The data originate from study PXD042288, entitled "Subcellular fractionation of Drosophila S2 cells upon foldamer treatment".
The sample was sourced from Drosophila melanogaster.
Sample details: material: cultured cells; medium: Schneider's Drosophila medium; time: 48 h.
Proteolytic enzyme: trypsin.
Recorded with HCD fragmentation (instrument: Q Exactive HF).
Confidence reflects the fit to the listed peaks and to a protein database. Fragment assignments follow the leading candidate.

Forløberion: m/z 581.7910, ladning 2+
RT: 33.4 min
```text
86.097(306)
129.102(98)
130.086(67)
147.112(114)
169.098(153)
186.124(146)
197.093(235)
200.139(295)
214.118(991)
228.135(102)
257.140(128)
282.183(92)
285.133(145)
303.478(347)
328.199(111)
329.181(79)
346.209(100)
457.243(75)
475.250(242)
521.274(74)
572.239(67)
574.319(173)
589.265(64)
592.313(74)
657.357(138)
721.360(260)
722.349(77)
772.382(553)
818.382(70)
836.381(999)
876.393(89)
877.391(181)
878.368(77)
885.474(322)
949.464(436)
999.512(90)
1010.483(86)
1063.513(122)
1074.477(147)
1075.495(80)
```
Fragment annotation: 86.097 (imm L/I), 129.102 (y1-H2O), 130.086 (y1-NH3), 147.112 (y1), 186.124 (a2), 197.093 (b2-NH3), 200.139 (y2-H2O), 214.118 (b2), 228.135 (int. NI), 328.199 (y3-H2O), 329.181 (y3-NH3), 346.209 (y3), 457.243 (y4-H2O), 475.250 (y4), 572.239 (b5-NH3), 574.319 (y5), 589.265 (b5), 657.357 (y6-CH4SO), 721.360 (y6), 772.382 (y7-CH4SO), 836.381 (y7), 949.464 (y8), 999.512 (y9-CH4SO), 1063.513 (y9)
Ranked matches: {"VNIDM(+15.99)VEQAK": "99%"}
PTMs: oxidation on M5
Formula: C48H83N13O18S
Mass error: -2.2 ppm
Backbone bonds with an ion: 8 of 9
Protein match: V-type proton ATPase subunit C (Vha44, Q9V7N5)
Location: 826-835
Order not fixed by the main ion series: Q8-A9